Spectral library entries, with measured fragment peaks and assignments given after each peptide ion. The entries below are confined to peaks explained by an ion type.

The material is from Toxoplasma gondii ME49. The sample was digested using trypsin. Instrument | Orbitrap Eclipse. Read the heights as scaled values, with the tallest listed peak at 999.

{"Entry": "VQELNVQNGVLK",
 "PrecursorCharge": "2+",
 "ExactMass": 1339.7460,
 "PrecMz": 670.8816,
 "peaks": {"101.070": [37, "imm. Q"], "129.102": [74, "y1-18"], "147.113": [70, "y1"], "186.124": [86, "int. NV-28"], "200.140": [39, "a2"], "211.107": [240, "b2-17"], "214.118": [62, "int. NV"], "228.134": [627, "b2"], "230.114": [39, "int. QE-28"], "258.109": [96, "int. QE"], "260.197": [118, "y2"], "300.131": [33, "int. QNG"], "339.164": [40, "b3-18"], "340.148": [46, "b3-17"], "357.177": [368, "b3"], "371.195": [35, "int. QEL"], "416.286": [70, "y4"], "530.330": [195, "y5"], "567.279": [104, "b5-17"], "641.361": [97, "y6-17"], "658.390": [268, "y6"], "871.501": [505, "y8"], "984.586": [452, "y9"], "1095.622": [112, "y10-18"], "1096.608": [85, "y10-17"], "1113.628": [999, "y10"], "1224.659": [90, "y11-17"]}}
Confidence in the match: confident, 99%

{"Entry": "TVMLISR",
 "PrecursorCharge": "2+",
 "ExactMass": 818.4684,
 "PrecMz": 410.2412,
 "peaks": {"72.081": [126, "imm. V"], "74.060": [91, "a1"], "86.096": [322, "imm. L/I"], "104.053": [56, "imm. M"], "112.087": [29, "imm. R-17"], "158.092": [40, "y1-17"], "173.129": [999, "a2"], "175.119": [163, "y1"], "183.114": [23, "b2-18"], "199.181": [37, "int. LI-28"], "201.124": [300, "b2"], "227.176": [15, "int. LI"], "262.152": [54, "y2"], "296.198": [38, "int. LIS-18"], "314.207": [20, "int. LIS"], "358.210": [60, "y3-17"], "375.236": [145, "y3"], "471.288": [13, "y4-17"], "488.320": [255, "y4"], "601.351": [32, "y5-18"], "602.330": [25, "y5-17"], "619.360": [862, "y5"], "718.428": [33, "y6"]}}
Confidence in the match: confident, 99%

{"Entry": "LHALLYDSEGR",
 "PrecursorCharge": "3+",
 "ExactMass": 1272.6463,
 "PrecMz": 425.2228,
 "peaks": {"102.055": [32, "imm. E"], "110.071": [121, "imm. H"], "112.086": [17, "imm. R-17"], "136.075": [999, "imm. Y"], "158.092": [68, "y1-17"], "175.072": [19, "int. DS-28"], "175.118": [155, "y1"], "185.056": [25, "int. DS-18"], "189.087": [22, "int. SE-28"], "203.066": [31, "int. DS"], "209.103": [65, "int. HA"], "215.113": [62, "y2-17"], "217.081": [24, "int. SE"], "223.156": [50, "a2"], "232.140": [306, "y2"], "251.103": [37, "int. YD-28"], "251.150": [233, "b2"], "279.098": [69, "int. YD"], "304.175": [59, "b3-18"], "322.187": [630, "b3"], "343.171": [39, "y3-18"], "361.184": [144, "y3"], "407.276": [77, "a4"], "430.201": [26, "y4-18"], "435.272": [475, "b4"], "448.216": [488, "y4"], "520.359": [71, "a5"], "545.233": [131, "y5-18"], "548.356": [204, "b5"], "563.243": [442, "y5"], "708.297": [74, "y6-18"], "711.418": [24, "b6"], "726.305": [100, "y6"]}}
Confidence in the match: confident, 99%

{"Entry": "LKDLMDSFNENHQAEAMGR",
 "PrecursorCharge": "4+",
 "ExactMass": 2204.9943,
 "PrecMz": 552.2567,
 "peaks": {"110.071": [246, "imm. H"], "120.081": [999, "imm. F"], "175.119": [169, "y1"], "232.141": [186, "y2"], "242.186": [100, "b2"], "357.215": [123, "b3"], "363.182": [164, "y3"], "434.219": [502, "y4"], "450.217": [191, "y8^2"], "507.235": [188, "y9^2"], "562.753": [199, "y10-18^2"], "563.255": [285, "y5"], "571.757": [130, "y10^2"], "601.336": [111, "b5"], "620.263": [341, "y11-17^2"], "628.778": [768, "y11^2"], "634.296": [651, "y6"], "693.794": [121, "y12-17^2"], "702.311": [166, "y12^2"], "702.815": [168, "y12^2 isotope"], "716.365": [133, "b6"], "737.318": [94, "y13-17^2"], "737.817": [99, "y13-17^2 isotope"], "744.357": [81, "y7-18"], "745.832": [145, "y13^2"], "762.360": [507, "y7"], "785.388": [91, "b7-18"], "899.421": [165, "y8"], "933.451": [250, "b8-17"], "1013.453": [138, "y9"]}}
Confidence in the match: confident, 99%

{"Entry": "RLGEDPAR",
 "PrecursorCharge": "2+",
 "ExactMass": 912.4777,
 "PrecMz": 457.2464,
 "peaks": {"86.096": [27, "imm. L/I"], "112.087": [35, "imm. R-17"], "141.102": [12, "int. PA-28"], "157.109": [32, "y1-18"], "158.092": [40, "y1-17"], "169.098": [17, "int. PA"], "175.119": [279, "y1"], "229.130": [16, "y2-17"], "253.167": [11, "b2-17"], "325.199": [45, "y3-18"], "326.183": [65, "y3-17"], "343.209": [952, "y3"], "439.231": [36, "b4-17"], "448.244": [13, "precursor-18^2"], "448.733": [120, "precursor-17^2"], "553.270": [11, "b5-18"], "554.257": [178, "b5-17"], "571.283": [999, "b5"], "644.297": [50, "y6"], "668.335": [19, "b6"], "711.378": [63, "a7"], "739.373": [72, "b7"], "757.384": [65, "y7"]}}
Confidence in the match: confident, 99%

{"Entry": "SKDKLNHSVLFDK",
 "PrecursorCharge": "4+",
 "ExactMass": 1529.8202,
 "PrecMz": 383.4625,
 "peaks": {"110.071": [197, "imm. H"], "120.080": [659, "imm. F"], "129.102": [999, "y1-18"], "130.086": [291, "y1-17"], "147.112": [358, "y1"], "198.123": [42, "b2-18"], "199.107": [46, "b2-17"], "216.134": [125, "b2"], "244.129": [110, "y2-18"], "245.114": [69, "y2-17"], "262.140": [541, "y2"], "275.153": [29, "b7^3"], "313.149": [29, "b3-18"], "331.161": [56, "b3"], "365.193": [31, "int. LNH"], "376.187": [34, "int. LFD"], "391.194": [31, "y3-18"], "403.220": [62, "b7-18^2"], "409.209": [401, "y3"], "412.225": [191, "b7^2"], "446.736": [146, "b8-18^2"], "452.227": [50, "int. LNHS"], "455.742": [189, "b8^2"], "496.274": [58, "b9-18^2"], "496.768": [45, "b9-17^2"], "505.279": [77, "b9^2"], "522.295": [249, "y4"], "635.358": [35, "b11^2"], "708.393": [30, "y6"]}}
Confidence in the match: confident, 99%